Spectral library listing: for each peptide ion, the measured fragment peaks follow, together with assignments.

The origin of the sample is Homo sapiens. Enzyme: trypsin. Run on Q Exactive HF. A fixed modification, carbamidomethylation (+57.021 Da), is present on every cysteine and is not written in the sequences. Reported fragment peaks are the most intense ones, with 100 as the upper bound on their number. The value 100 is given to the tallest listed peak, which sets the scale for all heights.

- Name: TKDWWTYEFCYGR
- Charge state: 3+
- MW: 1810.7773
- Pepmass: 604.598
#M/Z	Height	ion
143.117	11
147.113	13
150.779	5
157.133	7
158.093	11	y1-17
159.091	44	immonium W
165.103	12
169.097	6
171.114	5
173.094	6	b3^2
173.128	18
175.118	38	y1
191.119	33
197.130	6
199.108	6
199.181	7
201.123	22
203.103	6
212.139	6	b2-18
215.061	7
215.139	7
219.112	13
221.127	6
227.174	6
230.151	13	b2
231.094	11
232.142	19	y2
233.167	6
237.122	25
243.055	42
265.117	16
272.124	7
274.120	12
279.138	6
286.124	6
293.112	14
296.108	7
302.115	8
308.104	11
320.160	6
321.165	10
345.173	16	b3
355.165	7
356.137	12
378.174	15	y3-17
395.204	46	y3
419.141	11
424.206	9
435.190	6
488.193	6	internal-DWW
502.340	9
503.332	7
538.221	9
555.232	72	y4
556.245	17
587.312	6
615.414	11
616.415	15
638.320	10
672.338	7
686.459	17
687.464	22
689.345	9
690.336	7
702.307	100	y5
739.347	26
740.386	10
757.500	17
758.489	34
800.392	8
813.331	14	y6-18
831.350	63	y6
845.394	6
852.430	17
853.445	8
886.545	9
887.537	17
965.519	8
981.427	7	b7
988.588	30
994.411	26	y7
995.402	12
1059.634	10
1095.428	9
Estimated confidence: 99%

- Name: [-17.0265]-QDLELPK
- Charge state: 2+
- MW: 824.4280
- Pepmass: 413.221
#M/Z	Height	ion
147.112	48	y1
157.075	8
158.092	6
159.076	7
159.091	29
169.134	14
170.059	8
171.111	6
173.127	6
175.088	4
175.118	17
181.060	11
183.149	6
185.072	4
186.127	7
187.088	4
187.107	6
195.087	16
197.129	15
199.072	5	a2
201.122	9
210.323	4
210.483	7
211.144	8
213.137	4
214.634	5
215.138	5
226.155	13	y2-18
227.067	6	b2
229.119	4
232.142	7
234.144	9
237.133	4
241.134	14
243.132	16
244.165	100	y2
258.159	19
268.626	9
271.158	9
281.140	8
285.133	9
290.149	9
294.148	6
308.173	7
312.159	12	a3
331.204	9
338.183	6
340.147	14	b3
347.225	6
357.251	38	y3
404.250	11
407.242	4
428.258	31
429.267	5
439.222	7
468.283	6	y4-18
486.286	11	y4
501.252	11
526.279	5
541.312	18
607.332	5
640.365	9
651.269	8
832.688	4
Estimated confidence: 98%

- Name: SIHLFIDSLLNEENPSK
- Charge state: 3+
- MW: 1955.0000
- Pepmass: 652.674
#M/Z	Height	ion
143.118	12
147.045	18
147.113	59	y1
157.097	12	y3-18^2
159.093	37
171.114	10
173.094	12
173.128	28	a2
175.118	31
183.112	16	b2-18
183.150	13
185.094	9
187.143	21
189.087	9
191.115	10
197.127	15
199.180	18
201.123	31	b2
210.150	79
213.157	13
215.139	15
216.097	10
217.099	19
218.150	14
223.153	9
226.079	12
227.174	23
228.133	20
228.159	24
229.116	12
233.163	16
234.144	26	y2
235.109	30
242.150	17
244.091	31
251.150	31
255.171	42
263.103	35
268.169	12
272.198	34
278.154	14
304.256	10
313.187	16	y3-18
320.166	16	b3-18
331.198	85	y3
336.229	22
337.211	100
338.185	60	b3
343.198	16
348.200	10
354.241	58
355.072	10
359.025	18
381.247	14
382.232	92
436.312	12
445.243	37	y4
451.262	61	b4
452.271	10
454.333	11
480.357	9
481.342	33
498.363	20
556.272	13	y5-18
574.287	31	y5
575.278	9
580.406	30
598.323	48	b5
608.400	66
626.339	17
635.404	15
642.844	9
669.873	10
670.358	9
685.321	10	y6-18
686.304	11	y6-17
695.346	11
703.326	24	y6
711.403	21
712.422	16
733.450	10
734.453	20
782.375	11
791.426	9
800.367	22
817.377	80	y7
818.356	46
826.432	25	b7
846.529	12
847.534	26
878.468	29
895.462	51	b8-18
913.467	56	b8
930.438	32	y8
932.482	11
991.536	16
1008.541	28	b9-18
1009.573	16
1017.643	19
1027.576	14
Estimated confidence: 99%

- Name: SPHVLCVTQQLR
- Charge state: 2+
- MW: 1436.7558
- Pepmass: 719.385
#M/Z	Height	ion
147.113	9
157.097	7	a2
164.116	3
166.061	3
167.081	3	b2-18
171.114	3
173.128	14	internal-VT-28
175.118	15	y1
177.762	3
184.108	2
185.091	4	b2
199.181	2
201.123	4	internal-VT
209.140	54	internal-HV-28
212.103	5
216.097	10
218.150	5
225.097	7
226.120	3
229.116	2
235.122	12
237.134	45	internal-HV
238.140	4
242.151	3	internal-QL
249.100	4
274.125	4
288.202	3	y2
302.736	3
304.234	7
305.142	7
310.139	3
310.173	11
322.150	23	b3
324.188	8
332.209	11
350.217	5	internal-HVL
393.219	15
397.208	7	b7^2
403.206	4	b4-18
411.223	6
421.221	8	b4
462.252	6
510.287	3
534.315	3
627.349	23	y10^2
627.841	12
645.371	10	y5
676.378	3
702.367	4
710.366	4	parent-18^2
730.348	3
744.449	11	y6
745.428	3
884.395	3
904.465	38	y7
905.455	15
1017.543	100	y8
1085.571	6
1116.630	44	y9
1118.593	4
1197.640	3
1253.672	11	y10
1277.692	3
1278.672	3
Estimated confidence: 99%

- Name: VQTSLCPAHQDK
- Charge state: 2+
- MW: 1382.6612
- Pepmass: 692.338
#M/Z	Height	ion
140.071	2
147.113	5	y1
152.070	3
171.078	3	internal-TS-18
183.112	3
185.094	3
189.087	4	internal-TS
194.081	12
200.141	5	a2
211.108	38	b2-17
212.106	6
213.087	4
228.136	71	b2
230.113	10	internal-QT
249.100	2
262.139	7	y2
266.125	10	internal-HQ
274.120	4	internal-LC
278.159	2
281.125	3
283.180	3
284.160	10	internal-TSL-18
296.201	2
299.139	4
302.171	2	internal-TSL
306.156	7	internal-PAH
311.174	5	b3-18
312.154	3	b3-17
319.197	3
329.131	4
329.182	10	b3
354.176	2
365.156	3
367.194	2
371.192	3
372.192	11	y3-18
373.171	10	y3-17
380.195	4
381.152	5	internal-HQD
385.209	3
390.199	15	y3
395.194	3
398.204	9	b4-18
399.161	3
412.219	3
413.209	4
416.209	3	b4
419.685	3	y7-17^2
428.191	5	y7^2
430.234	3
434.217	12	internal-PAHQ
438.187	2
462.209	3
466.192	4
492.223	3
509.250	4	y4-18
511.291	3	b5-18
527.254	37	y4
527.345	3
549.242	16	internal-PAHQD
550.239	4
567.264	6
577.223	3
578.775	3	y10^2
579.268	3
594.247	5
598.298	8	y5
624.794	4
625.298	7
625.785	3
633.791	6	y11-18^2
634.287	7	y11-17^2
638.320	4
666.297	4
677.341	8	y6-18
678.332	7	y6-17
695.347	100	y6
709.270	6
739.344	7
740.364	3
767.351	10
794.350	3
837.376	6	y7-18
838.370	12
839.358	5
855.375	38	y7
895.420	7
896.401	3
909.388	4
968.457	18	y8
1010.431	7
1028.426	3
1055.503	30	y9
1121.490	3
1138.532	5	y10-18
1139.522	5	y10-17
1156.557	69	y10
1156.851	3
1157.533	35
1267.556	4	y11-17
Estimated confidence: 99%